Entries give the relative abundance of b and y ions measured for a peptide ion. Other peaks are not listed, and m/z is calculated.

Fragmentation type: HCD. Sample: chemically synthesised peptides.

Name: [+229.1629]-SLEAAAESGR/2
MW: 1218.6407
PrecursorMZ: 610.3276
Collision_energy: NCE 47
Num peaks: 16
175.119 74 y1
232.140 18 y2
317.202 69 b1
319.172 79 y3
430.286 34 b2
448.215 9 y4
519.252 11 y5
559.329 100 b3
590.289 13 y6
630.366 99 b4
661.326 35 y7
701.403 72 b5
772.440 21 b6
790.369 11 y8
901.483 5 b7
903.453 9 y9

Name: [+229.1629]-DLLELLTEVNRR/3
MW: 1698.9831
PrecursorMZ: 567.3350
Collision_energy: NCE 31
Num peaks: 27
166.114 2 y2²⁺
175.119 31 y1
223.135 1 y3²⁺
272.669 32 y4²⁺
337.191 5 y5²⁺
345.197 10 b1
387.714 12 y6²⁺
444.257 9 y7²⁺
445.263 6 y3
458.281 11 b2
500.799 52 y8²⁺
544.331 8 y4
565.320 4 y9²⁺
571.365 22 b3
621.862 7 y10²⁺
673.374 7 y5
678.404 25 y11²⁺
700.408 100 b4
763.443 42 b11²⁺
774.422 22 y6
813.492 75 b5
887.506 4 y7
926.576 18 b6
1027.624 3 b7
1129.632 2 y9
1156.666 7 b8
1369.778 2 b10

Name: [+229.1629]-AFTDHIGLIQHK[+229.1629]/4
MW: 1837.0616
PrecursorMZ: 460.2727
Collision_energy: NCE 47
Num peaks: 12
257.171 25 y2²⁺
301.207 44 b1
376.276 95 y1
401.208 60 b5²⁺
448.276 20 b2
457.750 3 b6²⁺
486.261 13 b7²⁺
513.335 28 y2
549.323 9 b3
641.393 4 y3
664.350 100 b4
801.409 10 b5